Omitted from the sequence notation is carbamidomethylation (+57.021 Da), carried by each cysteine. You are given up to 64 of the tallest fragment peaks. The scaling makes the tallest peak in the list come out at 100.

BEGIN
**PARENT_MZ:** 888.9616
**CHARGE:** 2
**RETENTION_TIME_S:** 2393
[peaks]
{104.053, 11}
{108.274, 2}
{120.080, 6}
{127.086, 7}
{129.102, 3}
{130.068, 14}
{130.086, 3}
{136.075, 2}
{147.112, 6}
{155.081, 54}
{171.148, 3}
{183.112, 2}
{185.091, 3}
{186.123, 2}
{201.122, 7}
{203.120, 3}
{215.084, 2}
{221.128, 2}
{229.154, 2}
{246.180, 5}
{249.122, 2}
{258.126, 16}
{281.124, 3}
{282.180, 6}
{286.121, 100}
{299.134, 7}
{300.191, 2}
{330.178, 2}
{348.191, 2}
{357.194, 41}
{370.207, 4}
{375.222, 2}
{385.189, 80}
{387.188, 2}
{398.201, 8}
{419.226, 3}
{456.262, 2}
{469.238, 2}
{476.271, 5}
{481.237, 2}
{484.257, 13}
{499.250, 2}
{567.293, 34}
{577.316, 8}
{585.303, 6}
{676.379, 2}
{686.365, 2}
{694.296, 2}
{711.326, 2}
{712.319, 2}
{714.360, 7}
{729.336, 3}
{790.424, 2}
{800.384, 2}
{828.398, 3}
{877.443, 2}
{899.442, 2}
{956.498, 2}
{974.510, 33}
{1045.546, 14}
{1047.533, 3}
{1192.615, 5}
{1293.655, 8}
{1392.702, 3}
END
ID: (+26.02)-AGMVVTFAPSNVTTEVK, 0.90
PTMs: an acetaldehyde adduct on the N-terminus; Theoretical neutral mass: 1775.9128 Da; Backbone bonds with an ion: 14 of 16; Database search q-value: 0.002; Residues the ladder does not order: A1-G2, P9-S10
Assignments:
immonium M	104.053
immonium F	120.080
a2+	127.086
y1-H2O+	129.102
y1-NH3+	130.086
y1+	147.112
b2+	155.081
VT-H2O internal	183.112
PS internal	185.091
VT internal	201.122
TF-CO internal	221.128
y2-NH3+	229.154
y2+	246.180
TF internal	249.122
a3+	258.126
PSN-H2O internal	281.124
VVT-H2O internal	282.180
b3+	286.121
PSN internal	299.134
VVT internal	300.191
VTF-H2O internal	330.178
VTF internal	348.191
a4+	357.194
y3+	375.222
b4+	385.189
PSNV internal	398.201
VTFA internal	419.226
a5+	456.262
y4+	476.271
b5+	484.257
PSNVT internal	499.250
b6-H2O+	567.293
y5+	577.316
b6+	585.303
y6+	676.379
b7-H2O+	714.360
y7+	790.424
y9-H2O+	956.498
y9+	974.510
y10+	1045.546
y11+	1192.615
y12+	1293.655

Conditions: Taxon: Saccharomycopsis capsularis. The study asks whether the tRNA-Leu(CAG) gene retained in Saccharomycopsis yeasts takes part in translation of CUG codons, which are normally read as serine. This dataset holds proteomics of S. capsularis strain CBS5638 grown vegetatively, with peptide fractions and a whole cell lysate analysed to check whether CUG sites are translated as Ser or Leu. Experimental condition: strain: CBS5638; material: cells; time: 3 days (vegetative growth); medium: YPD agar. The peptides come from proteins digested with trypsin. Mass spectrometer Q Exactive, fragmentation HCD.